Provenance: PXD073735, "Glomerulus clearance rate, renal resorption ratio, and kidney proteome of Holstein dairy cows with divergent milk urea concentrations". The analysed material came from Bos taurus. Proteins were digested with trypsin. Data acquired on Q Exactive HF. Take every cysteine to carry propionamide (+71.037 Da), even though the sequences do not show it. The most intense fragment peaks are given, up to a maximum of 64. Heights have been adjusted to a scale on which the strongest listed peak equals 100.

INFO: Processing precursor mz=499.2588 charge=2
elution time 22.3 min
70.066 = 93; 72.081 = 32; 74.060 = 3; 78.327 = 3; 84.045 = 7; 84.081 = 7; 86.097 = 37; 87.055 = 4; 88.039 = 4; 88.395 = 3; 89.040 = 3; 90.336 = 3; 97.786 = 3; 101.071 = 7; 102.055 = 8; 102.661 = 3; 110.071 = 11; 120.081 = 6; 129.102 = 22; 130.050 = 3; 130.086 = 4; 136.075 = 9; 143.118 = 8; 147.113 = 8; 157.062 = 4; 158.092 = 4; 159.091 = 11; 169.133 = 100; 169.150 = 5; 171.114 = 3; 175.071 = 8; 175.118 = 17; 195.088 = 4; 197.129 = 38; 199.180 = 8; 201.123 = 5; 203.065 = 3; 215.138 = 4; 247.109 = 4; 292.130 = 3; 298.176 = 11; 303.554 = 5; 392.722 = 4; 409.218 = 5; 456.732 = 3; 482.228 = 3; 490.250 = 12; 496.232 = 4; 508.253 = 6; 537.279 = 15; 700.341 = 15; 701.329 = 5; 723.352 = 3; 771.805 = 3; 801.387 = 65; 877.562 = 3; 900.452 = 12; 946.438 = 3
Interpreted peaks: 175.118 (y1), 409.218 (y3), 537.279 (y4), 700.341 (y5), 801.387 (y6), 900.452 (y7), 197.129 (b2), 298.176 (b3), 158.092 (y1-NH3), 169.133 (a2), 490.250 (prec-H2O²⁺), 201.123 (VT internal), 292.130 (YQ internal), 70.066 (imm(P)), 72.081 (imm(V)), 74.060 (imm(T)), 84.045 (imm(Q-NH3)), 101.071 (imm(Q)), 136.075 (imm(Y))
Rank 1: PVTYQAYR (0.99)
Elemental formula: C46H68N12O13; Calculated mass: 996.5029 Da; Intensity explained: 66%; Protein match: BCL2 like 13 (BCL2L13, A0AAA9SC71); Protein's organism: Bos taurus; Order taken from the database: A6-Y7